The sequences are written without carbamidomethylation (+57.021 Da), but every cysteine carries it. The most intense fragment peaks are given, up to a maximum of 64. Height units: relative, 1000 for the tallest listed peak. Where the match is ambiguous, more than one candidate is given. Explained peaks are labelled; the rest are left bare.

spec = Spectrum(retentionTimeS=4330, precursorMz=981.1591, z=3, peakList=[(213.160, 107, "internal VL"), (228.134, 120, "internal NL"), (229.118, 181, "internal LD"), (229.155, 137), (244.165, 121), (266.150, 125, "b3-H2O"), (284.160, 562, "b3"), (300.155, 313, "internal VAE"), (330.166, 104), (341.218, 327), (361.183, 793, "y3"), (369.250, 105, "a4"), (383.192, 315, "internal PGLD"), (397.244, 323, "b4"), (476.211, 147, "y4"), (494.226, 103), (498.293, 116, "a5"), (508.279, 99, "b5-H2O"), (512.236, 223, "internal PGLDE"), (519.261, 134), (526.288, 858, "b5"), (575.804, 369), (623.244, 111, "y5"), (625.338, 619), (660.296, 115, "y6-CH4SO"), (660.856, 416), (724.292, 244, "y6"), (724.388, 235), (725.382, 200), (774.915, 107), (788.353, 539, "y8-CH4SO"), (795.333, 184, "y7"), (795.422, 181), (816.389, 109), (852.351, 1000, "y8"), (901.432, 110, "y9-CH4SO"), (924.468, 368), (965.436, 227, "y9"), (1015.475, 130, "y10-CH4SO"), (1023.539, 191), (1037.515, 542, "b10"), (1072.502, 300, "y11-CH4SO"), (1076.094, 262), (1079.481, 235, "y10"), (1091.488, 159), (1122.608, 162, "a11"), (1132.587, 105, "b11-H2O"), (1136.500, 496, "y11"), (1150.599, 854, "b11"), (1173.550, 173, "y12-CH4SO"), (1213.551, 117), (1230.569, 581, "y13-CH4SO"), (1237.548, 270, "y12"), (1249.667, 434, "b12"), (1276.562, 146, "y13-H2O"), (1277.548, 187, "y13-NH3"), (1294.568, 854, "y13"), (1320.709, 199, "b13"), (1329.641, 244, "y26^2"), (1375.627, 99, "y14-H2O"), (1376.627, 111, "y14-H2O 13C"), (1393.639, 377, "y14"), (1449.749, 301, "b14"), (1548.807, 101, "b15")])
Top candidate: SPVLEPGLDELVAEVVGTGNLGATM[Oxidation]DGER (confidence 98%)
Formula: C124H205N33O47S | Calculated monoisotopic mass: 2940.4386 Da | Precursor mass error: +5.7 ppm | From protein: UDP-N-acetyl-D-mannosamine dehydrogenase (HA285_05825, A0A7J4MWW1) | Measured neutral mass: 2940.455 Da

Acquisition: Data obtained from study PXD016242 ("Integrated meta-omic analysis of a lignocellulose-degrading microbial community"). Protease used: trypsin. These are HCD spectra acquired on Q Exactive.